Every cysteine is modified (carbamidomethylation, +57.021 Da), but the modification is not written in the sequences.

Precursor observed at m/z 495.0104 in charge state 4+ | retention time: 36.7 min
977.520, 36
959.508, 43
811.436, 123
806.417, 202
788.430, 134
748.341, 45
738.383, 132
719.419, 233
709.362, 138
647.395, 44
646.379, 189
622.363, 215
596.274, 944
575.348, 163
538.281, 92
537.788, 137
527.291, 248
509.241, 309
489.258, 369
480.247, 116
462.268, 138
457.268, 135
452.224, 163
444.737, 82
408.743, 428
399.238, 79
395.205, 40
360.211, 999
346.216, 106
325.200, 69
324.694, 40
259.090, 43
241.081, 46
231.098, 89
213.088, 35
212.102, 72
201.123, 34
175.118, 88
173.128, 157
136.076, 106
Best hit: EEPPSLRPAPPPISGGGYR
Certainty: confident, 99%
Formula: C88H137N25O27 | Theoretical neutral mass: 1976.0116 Da | Mass error: +0.5 ppm | Share of listed intensity explained: 52% | Protein match: Fibrinogen beta chain (Fgb, Q8K0E8) | Order not fixed by the main ion series: P4-A9, G17-Y18
Ions assigned: {"136.08": "immonium Y", "173.13": "internal SL-CO", "175.12": "y1+", "201.12": "internal SL", "231.10": "a2+", "241.08": "b2-H2O+", "259.09": "b2+", "325.20": "internal RPA", "395.21": "y3+", "444.74": "b8-H2O++", "452.22": "y4+", "480.25": "b9-H2O++", "489.26": "b9++", "509.24": "y5+", "537.79": "b10++", "596.27": "y6+", "622.36": "internal PSLRPA", "709.36": "y7+", "806.42": "y8+", "811.44": "y16++", "959.51": "b9-H2O+", "977.52": "b9+"}

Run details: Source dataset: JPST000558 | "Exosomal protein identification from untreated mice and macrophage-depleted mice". Source species: Mus musculus. Sample conditions: material: plasma-derived exosomes; treatment: macrophage depletion. Digestion of the proteins employed trypsin. Instrument of acquisition: Q Exactive.